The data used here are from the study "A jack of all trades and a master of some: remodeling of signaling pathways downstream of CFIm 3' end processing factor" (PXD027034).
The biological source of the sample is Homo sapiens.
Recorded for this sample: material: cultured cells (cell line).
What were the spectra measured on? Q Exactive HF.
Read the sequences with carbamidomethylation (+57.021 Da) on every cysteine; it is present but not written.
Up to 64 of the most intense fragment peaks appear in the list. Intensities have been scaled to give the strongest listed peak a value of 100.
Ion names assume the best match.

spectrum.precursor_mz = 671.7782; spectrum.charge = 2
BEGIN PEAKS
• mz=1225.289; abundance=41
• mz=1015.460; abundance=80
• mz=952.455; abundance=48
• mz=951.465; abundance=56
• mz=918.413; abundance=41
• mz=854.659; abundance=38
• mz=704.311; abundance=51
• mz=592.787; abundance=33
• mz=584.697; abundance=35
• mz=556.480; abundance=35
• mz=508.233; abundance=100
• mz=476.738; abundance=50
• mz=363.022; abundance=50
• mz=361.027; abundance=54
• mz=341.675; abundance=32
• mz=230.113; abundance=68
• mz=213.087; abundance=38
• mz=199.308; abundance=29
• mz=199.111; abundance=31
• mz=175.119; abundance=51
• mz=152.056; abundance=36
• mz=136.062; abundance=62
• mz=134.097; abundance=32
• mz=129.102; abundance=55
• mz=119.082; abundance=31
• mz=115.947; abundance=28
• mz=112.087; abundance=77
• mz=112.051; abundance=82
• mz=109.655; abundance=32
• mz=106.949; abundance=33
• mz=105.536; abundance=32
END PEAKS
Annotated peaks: no assignments
Proposed sequence: none found
Measured neutral mass: 1341.542 Da